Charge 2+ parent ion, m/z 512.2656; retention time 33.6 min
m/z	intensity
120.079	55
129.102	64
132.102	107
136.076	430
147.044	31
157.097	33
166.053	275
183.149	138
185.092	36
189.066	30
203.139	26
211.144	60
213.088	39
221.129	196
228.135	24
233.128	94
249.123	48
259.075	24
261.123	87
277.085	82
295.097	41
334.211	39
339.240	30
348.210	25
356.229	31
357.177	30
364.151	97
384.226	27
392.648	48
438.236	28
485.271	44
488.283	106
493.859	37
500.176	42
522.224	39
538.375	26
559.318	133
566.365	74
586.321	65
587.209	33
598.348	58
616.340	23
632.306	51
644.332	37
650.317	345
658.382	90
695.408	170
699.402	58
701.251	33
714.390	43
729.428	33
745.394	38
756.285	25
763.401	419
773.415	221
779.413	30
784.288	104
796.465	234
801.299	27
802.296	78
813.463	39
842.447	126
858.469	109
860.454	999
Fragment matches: 166.053 (y1), 295.097 (y2), 522.224 (y4), 650.317 (y5), 763.401 (y6), 860.454 (y7), 261.123 (b2), 616.340 (b5), 729.428 (b6), 858.469 (b7), 277.085 (y2-H2O), 586.321 (y5-CH4SO), 632.306 (y5-H2O), 699.402 (y6-CH4SO), 745.394 (y6-H2O), 842.447 (y7-H2O), 485.271 (b4-NH3), 233.128 (a2), 183.149 (PI-CO internal), 211.144 (PI internal), 228.135 (NL internal), 339.240 (PIK internal), 356.229 (IKN internal), 357.177 (NLE internal), 566.365 (PIKNL internal), 695.408 (PIKNLE internal), 136.076 (imm. Y)
Peptide matches:
1. YPIKNLEM(ox) [99%]
Modified residues: oxidation on M8
Calculated mass: 1022.5107 Da
Precursor mass error: +5.8 ppm
Explained intensity: 63%
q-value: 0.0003
Protein match: Alpha-N-acetylgalactosaminidase (NAGA, P17050)
Residues: 401-408
Taxon: Homo sapiens
Order taken from the database: none

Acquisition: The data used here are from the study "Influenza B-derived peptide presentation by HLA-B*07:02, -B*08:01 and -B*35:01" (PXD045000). Species of origin: Homo sapiens. Cryomilled cell lysis, HLA-I immunoaffinity purification with W6/32, acid elution, RP-HPLC fractionation pooled into 9 pools, iRT peptides spiked; DDA LC-MS/MS on Q Exactive Plus. Sample details: strain: C1R.B*35:01; material: B-lymphoblastoid cells; genotype: transfected with HLA-B*35:01; treatment: uninfected; extract: HLA class I peptides immunopurified with W6/32 antibody; fraction: pool 8. Sample preparation did not include digestion with a protease.